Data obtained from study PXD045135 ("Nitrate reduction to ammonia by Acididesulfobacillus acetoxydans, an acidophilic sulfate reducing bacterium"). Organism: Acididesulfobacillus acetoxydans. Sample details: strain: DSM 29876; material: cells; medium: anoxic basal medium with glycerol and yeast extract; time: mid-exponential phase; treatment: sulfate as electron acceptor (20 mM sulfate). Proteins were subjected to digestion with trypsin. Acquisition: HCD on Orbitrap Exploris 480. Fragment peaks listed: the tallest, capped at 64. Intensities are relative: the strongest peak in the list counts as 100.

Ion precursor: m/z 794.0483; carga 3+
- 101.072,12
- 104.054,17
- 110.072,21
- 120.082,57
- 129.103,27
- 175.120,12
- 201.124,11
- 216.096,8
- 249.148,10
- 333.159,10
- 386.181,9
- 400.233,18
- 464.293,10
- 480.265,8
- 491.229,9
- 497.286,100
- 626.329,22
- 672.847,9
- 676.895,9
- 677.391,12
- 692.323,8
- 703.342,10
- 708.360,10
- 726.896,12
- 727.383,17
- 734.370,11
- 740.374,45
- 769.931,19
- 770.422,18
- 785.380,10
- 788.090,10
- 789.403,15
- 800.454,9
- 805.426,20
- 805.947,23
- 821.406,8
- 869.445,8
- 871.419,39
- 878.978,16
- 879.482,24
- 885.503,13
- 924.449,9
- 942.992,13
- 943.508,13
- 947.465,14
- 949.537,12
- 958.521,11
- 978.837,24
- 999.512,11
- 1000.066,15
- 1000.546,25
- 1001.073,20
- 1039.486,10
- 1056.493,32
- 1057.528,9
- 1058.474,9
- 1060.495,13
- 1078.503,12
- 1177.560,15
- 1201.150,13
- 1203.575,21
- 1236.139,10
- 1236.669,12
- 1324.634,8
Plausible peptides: {"ESGVIDKMSMVFGQMNEPPGAR": "99%"}
Modifications: none
Molecular formula: C100H162N28O33S3
Precursor mass error: +8.8 ppm
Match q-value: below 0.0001
Taxon: Acididesulfobacillus acetoxydans
Neutral mass: 2379.123 Da
Peak assignments:
  101.072 Q immonium
  104.054 M immonium
  120.082 F immonium
  175.120 y_1
  249.148 y_5++
  333.159 internal FGQ
  400.233 y_4
  480.265 y_5-NH3
  491.229 y_9-H2O++
  497.286 y_5
  626.329 y_6
  740.374 y_7
  871.419 y_8
  947.465 b_9
  1039.486 b_19++
  1056.493 y_10
  1060.495 b_10-H2O
  1078.503 b_10
  1177.560 b_11
  1203.575 y_11
  1324.634 b_12